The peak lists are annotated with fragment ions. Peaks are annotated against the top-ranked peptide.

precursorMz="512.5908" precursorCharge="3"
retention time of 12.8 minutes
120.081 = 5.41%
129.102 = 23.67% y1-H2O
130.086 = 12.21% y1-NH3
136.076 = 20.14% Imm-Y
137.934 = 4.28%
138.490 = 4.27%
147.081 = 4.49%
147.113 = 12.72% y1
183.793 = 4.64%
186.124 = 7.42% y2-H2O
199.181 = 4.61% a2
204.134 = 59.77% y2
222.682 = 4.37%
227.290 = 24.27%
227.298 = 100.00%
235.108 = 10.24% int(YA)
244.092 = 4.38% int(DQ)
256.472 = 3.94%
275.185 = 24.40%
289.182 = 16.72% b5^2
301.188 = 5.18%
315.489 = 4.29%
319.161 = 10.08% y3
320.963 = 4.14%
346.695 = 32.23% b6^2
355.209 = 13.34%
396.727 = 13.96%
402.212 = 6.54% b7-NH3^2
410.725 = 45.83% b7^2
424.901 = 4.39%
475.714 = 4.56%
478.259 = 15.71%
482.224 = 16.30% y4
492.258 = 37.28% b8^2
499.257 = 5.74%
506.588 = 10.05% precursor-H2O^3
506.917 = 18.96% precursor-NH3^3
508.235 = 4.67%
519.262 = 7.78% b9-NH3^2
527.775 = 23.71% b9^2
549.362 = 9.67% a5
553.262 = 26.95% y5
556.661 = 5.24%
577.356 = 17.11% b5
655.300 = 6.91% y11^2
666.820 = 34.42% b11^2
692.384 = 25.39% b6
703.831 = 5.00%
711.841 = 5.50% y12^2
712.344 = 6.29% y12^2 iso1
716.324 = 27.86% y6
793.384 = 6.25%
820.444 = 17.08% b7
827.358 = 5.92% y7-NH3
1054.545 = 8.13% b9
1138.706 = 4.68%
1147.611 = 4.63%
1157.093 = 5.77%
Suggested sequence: LLRGHDQYAYDGK
Conf.: 99%
Next best: none in contention
PTMs: none | Molecular formula: C68H102N20O21 | Mass error: -1.5 ppm | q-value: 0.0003 | Measured neutral mass: 1534.751 Da

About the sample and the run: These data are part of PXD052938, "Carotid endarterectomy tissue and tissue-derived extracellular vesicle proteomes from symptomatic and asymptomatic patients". Organism(s): Homo sapiens. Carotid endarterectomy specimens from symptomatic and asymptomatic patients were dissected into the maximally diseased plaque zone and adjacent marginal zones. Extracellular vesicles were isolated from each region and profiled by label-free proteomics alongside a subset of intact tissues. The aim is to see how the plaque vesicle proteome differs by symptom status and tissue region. Peptides were produced with trypsin as the protease. Which instrument and fragmentation? Orbitrap Exploris 480 and HCD.